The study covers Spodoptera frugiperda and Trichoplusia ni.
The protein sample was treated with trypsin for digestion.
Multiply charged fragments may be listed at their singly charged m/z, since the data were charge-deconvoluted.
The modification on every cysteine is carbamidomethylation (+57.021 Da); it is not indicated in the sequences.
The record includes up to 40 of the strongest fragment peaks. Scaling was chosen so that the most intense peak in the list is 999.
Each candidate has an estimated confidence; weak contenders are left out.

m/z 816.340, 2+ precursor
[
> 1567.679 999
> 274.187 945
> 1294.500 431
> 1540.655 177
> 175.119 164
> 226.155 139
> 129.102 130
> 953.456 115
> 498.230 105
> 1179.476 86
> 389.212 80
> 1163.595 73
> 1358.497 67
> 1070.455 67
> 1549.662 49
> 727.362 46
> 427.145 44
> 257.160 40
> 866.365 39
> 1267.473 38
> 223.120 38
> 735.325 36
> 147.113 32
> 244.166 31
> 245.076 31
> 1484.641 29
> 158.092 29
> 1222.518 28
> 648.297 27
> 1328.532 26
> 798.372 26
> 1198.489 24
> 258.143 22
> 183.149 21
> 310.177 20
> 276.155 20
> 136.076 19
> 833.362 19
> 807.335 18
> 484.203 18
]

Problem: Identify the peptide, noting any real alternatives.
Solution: M[Oxidation]REEGFMSGSDDVR
Chance of being right: 99%

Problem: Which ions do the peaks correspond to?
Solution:
175.12: y1
274.19: y2
389.21: y3
648.30: y6
735.33: y7
866.37: y8
1070.46: y10
1328.53: y12
1484.64: y13
1358.50: b12
158.09: y1-NH3
257.16: y2-NH3
498.23: b4-CH4SO
833.36: b7-CH4SO
1179.48: b11-CH4SO
1294.50: b12-CH4SO
807.34: parent-H2O²⁺

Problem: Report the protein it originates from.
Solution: Insulin-like growth factor 2 mRNA-binding protein 1 isoform X1 (LOC118270986, A0A9R0E6X9, Spodoptera frugiperda), residues 454 to 467 (not unique: other genes encoding it, 1).

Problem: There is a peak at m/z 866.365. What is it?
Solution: m/z 866.365 = y8; the last 8 residues (MSGSDDVR), charge 1+.